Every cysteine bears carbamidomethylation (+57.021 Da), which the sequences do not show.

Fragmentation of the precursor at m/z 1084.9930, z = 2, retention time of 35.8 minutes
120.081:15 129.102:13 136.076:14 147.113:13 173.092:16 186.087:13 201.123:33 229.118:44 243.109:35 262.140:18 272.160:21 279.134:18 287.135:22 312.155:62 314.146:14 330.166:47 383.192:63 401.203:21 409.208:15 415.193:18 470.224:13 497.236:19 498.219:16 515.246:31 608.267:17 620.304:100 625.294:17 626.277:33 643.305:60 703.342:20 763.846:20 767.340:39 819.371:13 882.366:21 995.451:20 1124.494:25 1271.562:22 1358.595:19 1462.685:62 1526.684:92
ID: DLTANQPASFELDM(ox)PNFDK
Estimated probability: 0.99
Other possibilities: none found
PTMs: oxidation on M14
Molecular formula: C94H141N23O34S
Share of listed intensity explained: 92%
Backbone bonds with an ion: 15 of 18
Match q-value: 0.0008
Neutral mass: 2167.971 Da
Fragment assignments:
120.081: Imm-F
129.102: y1-H2O+
147.113: y1+
173.092: int(TA)
186.087: int(AN)
201.123: a2+
229.118: b2+
243.109: int(NQ)
262.140: y2+
287.135: int(TAN)
312.155: b3-H2O+
314.146: int(ANQ)
330.166: b3+
383.192: b4-H2O+
401.203: b4+
409.208: y3+
415.193: int(TANQ)
497.236: b5-H2O+
498.219: b5-NH3+
515.246: b5+
620.304: y5+
625.294: b6-H2O+
626.277: b6-NH3+
643.305: b6+
703.342: y6-CH4SO+
763.846: y13++
767.340: y6+
882.366: y7+
995.451: y8+
1124.494: y9+
1271.562: y10+
1358.595: y11+
1462.685: y13-CH4SO+
1526.684: y13+

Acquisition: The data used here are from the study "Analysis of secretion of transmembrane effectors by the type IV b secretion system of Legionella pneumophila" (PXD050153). organism=Legionella pneumophila. The protease here was trypsin. Fragmentation by HCD; spectra measured on Q Exactive.